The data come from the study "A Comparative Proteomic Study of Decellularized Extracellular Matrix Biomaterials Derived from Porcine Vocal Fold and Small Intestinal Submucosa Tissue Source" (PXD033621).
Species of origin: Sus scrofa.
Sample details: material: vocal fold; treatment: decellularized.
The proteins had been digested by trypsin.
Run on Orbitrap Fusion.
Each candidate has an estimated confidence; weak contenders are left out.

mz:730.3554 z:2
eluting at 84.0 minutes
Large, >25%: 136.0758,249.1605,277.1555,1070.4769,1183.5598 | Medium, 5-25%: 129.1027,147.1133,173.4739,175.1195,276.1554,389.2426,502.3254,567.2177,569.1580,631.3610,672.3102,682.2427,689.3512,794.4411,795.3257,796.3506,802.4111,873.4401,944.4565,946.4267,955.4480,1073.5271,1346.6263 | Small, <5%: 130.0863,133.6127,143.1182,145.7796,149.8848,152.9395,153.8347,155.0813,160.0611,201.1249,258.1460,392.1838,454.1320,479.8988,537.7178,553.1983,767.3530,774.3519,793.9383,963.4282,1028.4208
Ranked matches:
#1 IYIDC(+58.01)YEIIEK (0.99)
Elemental formula: C67H102N12O22S | Calculated monoisotopic mass: 1458.6952 Da | Mass error: +0.7 ppm | Measured neutral mass: 1458.696 Da
Peak identities: y1-H2O at 129.1027, y1-NH3 at 130.0863, imm. Y at 136.0758, y1 at 147.1133, a2 at 249.1605, y2-H2O at 258.1460, y2 at 276.1554, b2 at 277.1555, y3 at 389.2426, internal YID at 392.1838, internal C(+58.01)YE at 454.1320, y4 at 502.3254, internal YIDC(+58.01) at 553.1983, internal C(+58.01)YEI at 567.2177, internal DC(+58.01)YE at 569.1580, y6 at 794.4411, y7 at 955.4480, y8 at 1070.4769, y9 at 1183.5598, y10 at 1346.6263